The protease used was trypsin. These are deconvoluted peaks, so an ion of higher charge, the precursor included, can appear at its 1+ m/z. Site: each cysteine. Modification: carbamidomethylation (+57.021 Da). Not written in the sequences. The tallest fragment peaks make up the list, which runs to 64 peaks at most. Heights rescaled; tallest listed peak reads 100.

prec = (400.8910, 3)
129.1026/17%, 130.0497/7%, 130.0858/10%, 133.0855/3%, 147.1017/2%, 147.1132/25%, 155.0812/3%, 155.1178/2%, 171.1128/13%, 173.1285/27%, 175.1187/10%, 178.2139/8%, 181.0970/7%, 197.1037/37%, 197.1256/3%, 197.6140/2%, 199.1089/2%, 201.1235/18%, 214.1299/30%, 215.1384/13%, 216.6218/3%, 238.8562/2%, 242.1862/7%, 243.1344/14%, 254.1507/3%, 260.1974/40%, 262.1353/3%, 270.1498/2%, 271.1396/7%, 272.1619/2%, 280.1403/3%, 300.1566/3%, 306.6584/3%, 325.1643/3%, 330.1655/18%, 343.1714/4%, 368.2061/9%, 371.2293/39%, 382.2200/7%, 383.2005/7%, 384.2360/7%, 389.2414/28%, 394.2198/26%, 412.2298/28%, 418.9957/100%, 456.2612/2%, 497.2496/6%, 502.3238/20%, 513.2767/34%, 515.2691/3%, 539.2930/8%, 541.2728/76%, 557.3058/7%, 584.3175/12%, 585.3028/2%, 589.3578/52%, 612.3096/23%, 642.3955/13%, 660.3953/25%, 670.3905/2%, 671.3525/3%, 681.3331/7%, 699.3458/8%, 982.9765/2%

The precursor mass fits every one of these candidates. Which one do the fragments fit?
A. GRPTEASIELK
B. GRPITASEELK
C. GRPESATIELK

The answer is GRPTEASIELK, option A. The matched b and y ions number 13 for A, 4 for B and 6 for C.

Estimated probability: 99%
Peak assignments:
| m/z | ion |
|---|---|
| 541.2728 | b5 |
| 589.3578 | y5 |
| 260.1974 | y2 |
| 371.2293 | y3-H2O |
| 197.1037 | b2-NH3 |
| 513.2767 | a5 |
| 214.1299 | b2 |
| 412.2298 | b4 |
| 389.2414 | y3 |
| 173.1285 | internal-SI-CO |
| 394.2198 | b4-H2O |
| 147.1132 | y1 |
| 660.3953 | y6 |
| 612.3096 | b6 |
| 502.3238 | y4 |
| 330.1655 | internal-SIE |
| 201.1235 | internal-SI |
| 129.1026 | y1-H2O |
| 243.1344 | internal-IE |
| 215.1384 | internal-IE-CO |
| 171.1128 | internal-PT-CO |
| 584.3175 | a6 |
| 130.0858 | y1-NH3 |
| 699.3458 | b7 |
| 384.2360 | a4 |
| 271.1396 | b5++ |
| 681.3331 | b7-H2O |
| 242.1862 | y2-H2O |
| 181.0970 | internal-PT-H2O |
| 254.1507 | internal-ASI-H2O |
| 306.6584 | b6++ |
| 262.1353 | b5-H2O++ |
| 199.1089 | internal-PT |
| 272.1619 | internal-ASI |
| 197.6140 | b4-H2O++ |